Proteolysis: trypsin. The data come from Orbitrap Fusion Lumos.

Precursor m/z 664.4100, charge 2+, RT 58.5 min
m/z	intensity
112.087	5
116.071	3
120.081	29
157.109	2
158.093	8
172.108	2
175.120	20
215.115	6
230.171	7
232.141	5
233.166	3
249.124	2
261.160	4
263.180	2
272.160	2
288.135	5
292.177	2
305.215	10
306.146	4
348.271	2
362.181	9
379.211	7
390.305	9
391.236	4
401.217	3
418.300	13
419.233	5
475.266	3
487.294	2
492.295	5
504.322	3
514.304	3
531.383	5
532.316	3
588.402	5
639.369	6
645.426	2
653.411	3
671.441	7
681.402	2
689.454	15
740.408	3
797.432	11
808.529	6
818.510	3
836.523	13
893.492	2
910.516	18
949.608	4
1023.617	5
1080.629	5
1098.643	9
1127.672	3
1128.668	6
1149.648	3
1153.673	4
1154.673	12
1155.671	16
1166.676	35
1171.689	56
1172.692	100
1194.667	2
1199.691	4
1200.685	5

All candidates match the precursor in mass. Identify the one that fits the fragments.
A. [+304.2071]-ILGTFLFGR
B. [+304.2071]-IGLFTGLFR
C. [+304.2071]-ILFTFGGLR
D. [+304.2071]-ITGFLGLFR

Best fit: A
Matched fragment ions of the b and y series: 14 for A, 8 for B, 6 for C and 6 for D.

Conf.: 99%
Peak identities: 112.09 immonium R-NH3 | 120.08 immonium F | 157.11 y1-H2O | 158.09 y1-NH3 | 175.12 y1 | 215.12 y2-NH3 | 232.14 y2 | 272.16 internal LGT | 288.14 internal GTF-H2O | 305.22 cleaved tag | 306.15 internal GTF | 362.18 y3-NH3 | 379.21 y3 | 390.31 a1 | 418.30 b1 | 419.23 internal LGTF | 475.27 y4-NH3 | 492.30 y4 | 531.38 b2 | 588.40 b3 | 639.37 y5 | 671.44 b4-H2O | 689.45 b4 | 740.41 y6 | 797.43 y7 | 808.53 a5 | 818.51 b5-H2O | 836.52 b5 | 893.49 y8-NH3 | 910.52 y8 | 949.61 b6